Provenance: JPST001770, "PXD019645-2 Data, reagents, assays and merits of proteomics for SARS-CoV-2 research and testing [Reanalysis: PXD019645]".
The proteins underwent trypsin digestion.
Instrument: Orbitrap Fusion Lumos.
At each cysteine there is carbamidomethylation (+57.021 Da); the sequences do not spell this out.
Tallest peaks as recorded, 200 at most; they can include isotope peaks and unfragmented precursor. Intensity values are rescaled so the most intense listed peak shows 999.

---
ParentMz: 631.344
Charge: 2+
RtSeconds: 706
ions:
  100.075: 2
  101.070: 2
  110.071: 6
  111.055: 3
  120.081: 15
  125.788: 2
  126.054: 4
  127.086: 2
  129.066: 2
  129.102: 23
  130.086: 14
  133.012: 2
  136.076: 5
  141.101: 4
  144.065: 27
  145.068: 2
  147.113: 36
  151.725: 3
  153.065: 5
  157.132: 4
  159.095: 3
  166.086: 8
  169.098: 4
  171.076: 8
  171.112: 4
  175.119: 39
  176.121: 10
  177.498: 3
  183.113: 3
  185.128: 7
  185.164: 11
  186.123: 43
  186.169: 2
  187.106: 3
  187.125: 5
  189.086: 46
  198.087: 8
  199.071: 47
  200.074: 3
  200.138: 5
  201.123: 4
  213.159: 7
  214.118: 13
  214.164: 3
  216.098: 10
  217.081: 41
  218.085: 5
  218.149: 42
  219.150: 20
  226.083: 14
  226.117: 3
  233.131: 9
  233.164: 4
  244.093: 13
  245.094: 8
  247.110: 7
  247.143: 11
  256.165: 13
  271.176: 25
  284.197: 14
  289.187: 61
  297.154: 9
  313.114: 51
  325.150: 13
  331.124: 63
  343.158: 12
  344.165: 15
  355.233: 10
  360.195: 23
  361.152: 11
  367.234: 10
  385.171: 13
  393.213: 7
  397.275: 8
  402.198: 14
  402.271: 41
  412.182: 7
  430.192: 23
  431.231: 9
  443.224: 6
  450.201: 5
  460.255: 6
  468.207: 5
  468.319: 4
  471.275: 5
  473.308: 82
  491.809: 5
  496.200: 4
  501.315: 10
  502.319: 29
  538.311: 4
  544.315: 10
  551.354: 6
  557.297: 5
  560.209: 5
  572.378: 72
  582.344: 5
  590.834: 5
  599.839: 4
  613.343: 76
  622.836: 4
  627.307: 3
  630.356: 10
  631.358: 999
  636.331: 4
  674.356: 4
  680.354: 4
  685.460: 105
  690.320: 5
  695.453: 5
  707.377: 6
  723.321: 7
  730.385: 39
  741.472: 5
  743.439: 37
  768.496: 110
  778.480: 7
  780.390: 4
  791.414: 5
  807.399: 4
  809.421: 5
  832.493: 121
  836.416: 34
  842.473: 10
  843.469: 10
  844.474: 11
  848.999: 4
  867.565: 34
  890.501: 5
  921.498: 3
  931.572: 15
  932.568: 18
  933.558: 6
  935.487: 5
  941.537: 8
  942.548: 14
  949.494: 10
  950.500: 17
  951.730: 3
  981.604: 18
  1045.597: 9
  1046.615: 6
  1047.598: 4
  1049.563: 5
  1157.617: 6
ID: DTNVM[+15.9949]LVALAAK
Conf.: 99%
Chemical formula: C54H96N14O18S
Theoretical neutral mass: 1260.6748 Da
Cleavages seen: 10 of 11
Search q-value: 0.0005
Observed mass: 1260.673 Da
Peak assignments:
832.493,y8
768.496,y8-CH4SO
685.460,y7
473.308,y5
572.378,y6
331.124,b3
289.187,y3
313.114,b3-H2O
199.071,b2-H2O
189.086,a2
186.123,internal-NV-CO
218.149,y2
402.271,y4
217.081,b2
147.113,y1
867.565,y9-CH4SO
271.176,y3-H2O
430.192,b4
129.102,y1-H2O
360.195,internal-VM[+15.9949]L
932.568,y9 isotope
981.604,y10-CH4SO
931.572,y9
284.197,internal-LVA
402.198,a4
130.086,y1-NH3
256.165,internal-ALA
214.118,internal-NV
361.152,internal-NVM[+15.9949]
185.164,internal-LV-CO
355.233,internal-VALA
216.098,internal-TN
431.231,internal-M[+15.9949]LVA
1045.597,y10
198.087,internal-TN-H2O
247.110,internal-VM[+15.9949]
213.159,internal-LV
185.128,internal-AL
412.182,b4-H2O
187.125,internal-NV-CO isotope
218.085,b2 isotope
200.138,y2-H2O
622.836,prec-NH3++
171.112,internal-VA
201.123,y2-NH3
157.132,internal-AL-CO
200.074,b2-H2O isotope
186.169,internal-LV-CO isotope